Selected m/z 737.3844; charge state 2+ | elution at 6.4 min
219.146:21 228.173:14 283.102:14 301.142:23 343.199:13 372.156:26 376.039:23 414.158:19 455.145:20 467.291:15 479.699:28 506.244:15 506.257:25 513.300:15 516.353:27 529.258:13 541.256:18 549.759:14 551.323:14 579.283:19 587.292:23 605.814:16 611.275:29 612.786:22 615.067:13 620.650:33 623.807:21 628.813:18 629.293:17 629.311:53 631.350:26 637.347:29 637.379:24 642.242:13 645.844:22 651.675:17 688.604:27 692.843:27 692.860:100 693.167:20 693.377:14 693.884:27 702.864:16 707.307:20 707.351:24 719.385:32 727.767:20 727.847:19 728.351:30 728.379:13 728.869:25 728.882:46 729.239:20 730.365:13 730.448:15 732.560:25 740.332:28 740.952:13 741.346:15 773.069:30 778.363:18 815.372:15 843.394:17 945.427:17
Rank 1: AEGNKEDVDKAVKA [99%]
Mods: none | Calculated mass: 1472.7471 Da | Precursor mass error: +4.9 ppm | Explained intensity: 24% | Bond coverage: 9 of 13 | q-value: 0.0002 | Protein's organism: Mus musculus | Precursor neutral mass: 1472.754 Da | Residues the ladder does not order: A1-E2, G3-N4, K5-E6, K10-A11
Peak annotations: 516.353 y5; 730.448 y7; 637.347 y12++; 372.156 b4; 629.293 b6; 843.394 b8; 579.283 b11++; 628.813 b12++; 692.860 b13++; 611.275 b6-H2O; 728.379 precursor-H2O++; 728.869 precursor-NH3++; 343.199 internal VDK

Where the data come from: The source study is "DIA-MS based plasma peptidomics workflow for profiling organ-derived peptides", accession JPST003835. The sample derives from Mus musculus. Experimental condition: material: liver; extract: endogenous peptide extract. Which protease was used? None; the peptides were measured undigested. Instrument for these spectra: timsTOF HT.